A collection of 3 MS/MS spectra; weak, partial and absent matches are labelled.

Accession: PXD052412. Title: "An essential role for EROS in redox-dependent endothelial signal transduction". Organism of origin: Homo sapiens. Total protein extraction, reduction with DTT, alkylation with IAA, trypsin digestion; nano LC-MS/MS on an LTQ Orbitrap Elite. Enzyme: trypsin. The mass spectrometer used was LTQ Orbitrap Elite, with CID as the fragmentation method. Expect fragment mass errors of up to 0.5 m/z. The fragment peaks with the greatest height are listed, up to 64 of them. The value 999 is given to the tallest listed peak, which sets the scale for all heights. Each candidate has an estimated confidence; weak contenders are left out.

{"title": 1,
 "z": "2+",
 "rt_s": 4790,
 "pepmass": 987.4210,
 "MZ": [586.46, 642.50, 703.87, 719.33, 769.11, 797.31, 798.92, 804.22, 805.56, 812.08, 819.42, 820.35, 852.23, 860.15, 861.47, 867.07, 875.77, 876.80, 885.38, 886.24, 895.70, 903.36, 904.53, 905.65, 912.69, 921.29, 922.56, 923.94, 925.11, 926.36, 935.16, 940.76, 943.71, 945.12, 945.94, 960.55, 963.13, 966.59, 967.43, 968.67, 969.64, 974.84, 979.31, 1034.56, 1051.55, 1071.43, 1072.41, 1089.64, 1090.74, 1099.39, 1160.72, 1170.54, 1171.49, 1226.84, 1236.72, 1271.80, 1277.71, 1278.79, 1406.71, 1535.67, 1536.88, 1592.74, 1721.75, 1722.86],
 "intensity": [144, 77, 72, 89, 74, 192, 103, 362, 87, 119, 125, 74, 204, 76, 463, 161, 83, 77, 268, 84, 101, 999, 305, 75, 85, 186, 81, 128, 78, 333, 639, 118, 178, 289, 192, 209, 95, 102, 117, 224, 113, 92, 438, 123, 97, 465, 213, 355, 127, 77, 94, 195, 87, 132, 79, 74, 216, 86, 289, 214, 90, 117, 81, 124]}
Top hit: AFVHWYVGEGMEEGEFS
Reliability: 99%
Molecular formula: C91H120N20O28S
Matched intensity: 52%
Backbone bonds with an ion: 10 of 16
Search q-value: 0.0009
Residues whose order the peaks leave open: A1-Y6, G10-M11
Matched peaks:
| m/z | ion |
|---|---|
| 885.38 | y8 |
| 1071.43 | y10 |
| 1170.54 | y11 |
| 903.36 | b7 |
| 960.55 | b8 |
| 1089.64 | b9 |
| 1277.71 | b11 |
| 1406.71 | b12 |
| 703.87 | b12²⁺ |
| 1535.67 | b13 |
| 1592.74 | b14 |
| 1721.75 | b15 |
| 861.47 | b15²⁺ |
| 935.16 | b16²⁺ |
| 979.31 | precursor-NH3²⁺ |
| 886.24 | y8 M+1 |
| 904.53 | b7 M+1 |
| 1072.41 | y10 M+1 |
| 1090.74 | b9 M+1 |
| 1171.49 | y11 M+1 |
| 1278.79 | b11 M+1 |

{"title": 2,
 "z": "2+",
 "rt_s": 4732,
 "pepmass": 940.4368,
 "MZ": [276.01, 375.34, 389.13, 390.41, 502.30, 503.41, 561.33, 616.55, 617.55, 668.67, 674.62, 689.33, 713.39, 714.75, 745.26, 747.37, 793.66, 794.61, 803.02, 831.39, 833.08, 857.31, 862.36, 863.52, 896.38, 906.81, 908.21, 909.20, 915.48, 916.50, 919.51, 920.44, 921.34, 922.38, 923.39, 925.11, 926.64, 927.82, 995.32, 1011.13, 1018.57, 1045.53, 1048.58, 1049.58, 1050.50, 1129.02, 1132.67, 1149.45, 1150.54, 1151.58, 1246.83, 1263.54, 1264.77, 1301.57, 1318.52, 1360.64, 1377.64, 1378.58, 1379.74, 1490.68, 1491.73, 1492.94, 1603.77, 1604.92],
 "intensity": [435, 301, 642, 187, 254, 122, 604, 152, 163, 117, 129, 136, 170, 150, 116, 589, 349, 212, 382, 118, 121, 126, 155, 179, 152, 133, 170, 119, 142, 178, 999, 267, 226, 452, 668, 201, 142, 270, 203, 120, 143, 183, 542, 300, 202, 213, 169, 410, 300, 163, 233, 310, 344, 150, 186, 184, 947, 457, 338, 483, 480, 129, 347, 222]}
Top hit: FQIINNTEGDWWEAR picked at isotope +1
Reliability: 80%
Lower-ranked matches: another sequence or form (20%)
Matched peaks:
| m/z | ion |
|---|---|
| 375.34 | y3 |
| 561.33 | y4 |
| 747.37 | y5 |
| 862.36 | y6 |
| 919.51 | y7 |
| 1048.58 | y8 |
| 1149.45 | y9 |
| 1263.54 | y10 |
| 1377.64 | y11 |
| 689.33 | y11²⁺ |
| 1490.68 | y12 |
| 1603.77 | y13 |
| 276.01 | b2 |
| 389.13 | b3 |
| 502.30 | b4 |
| 831.39 | b7 |
| 1132.67 | b10 |
| 1318.52 | b11 |
| 1360.64 | y11-NH3 |
| 713.39 | b6-NH3 |
| 1301.57 | b11-NH3 |
| 920.44 | y7 M+1 |
| 1049.58 | y8 M+1 |
| 1150.54 | y9 M+1 |
| 1378.58 | y11 M+1 |
| 1491.73 | y12 M+1 |
| 1604.92 | y13 M+1 |

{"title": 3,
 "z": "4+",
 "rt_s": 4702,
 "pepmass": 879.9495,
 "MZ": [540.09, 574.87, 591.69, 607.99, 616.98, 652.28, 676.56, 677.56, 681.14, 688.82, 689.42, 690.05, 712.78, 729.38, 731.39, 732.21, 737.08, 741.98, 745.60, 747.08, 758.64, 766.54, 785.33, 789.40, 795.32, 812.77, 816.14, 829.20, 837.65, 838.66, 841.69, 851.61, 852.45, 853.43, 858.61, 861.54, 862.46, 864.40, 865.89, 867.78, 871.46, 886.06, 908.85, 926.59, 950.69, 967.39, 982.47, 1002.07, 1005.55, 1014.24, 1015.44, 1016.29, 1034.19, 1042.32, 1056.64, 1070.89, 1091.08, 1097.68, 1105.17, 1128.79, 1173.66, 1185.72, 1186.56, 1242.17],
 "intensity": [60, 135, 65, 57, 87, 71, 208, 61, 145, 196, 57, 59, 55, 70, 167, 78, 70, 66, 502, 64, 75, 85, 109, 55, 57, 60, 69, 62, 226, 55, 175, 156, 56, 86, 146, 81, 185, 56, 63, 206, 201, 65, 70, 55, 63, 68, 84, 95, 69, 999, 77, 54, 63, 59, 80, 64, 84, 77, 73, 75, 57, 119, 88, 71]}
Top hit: KPGYHAPVALLNDIPQSTEQYDPFAEHRPPK picked at isotope +1
Reliability: 15%
Lower-ranked matches: KPGYHAPVALLNDIPQSTEQ[Deamidated]YDPFAEHRPPK (10%); KPGYHAPVALLNDIPQ[Deamidated]STEQYDPFAEHRPPK (5%); another sequence or form (70%)
Matched peaks (top candidate):
| m/z | ion |
|---|---|
| 1014.24 | y17²⁺ |
| 676.56 | y17³⁺ |
| 688.82 | b13²⁺ |
| 745.60 | b14²⁺ |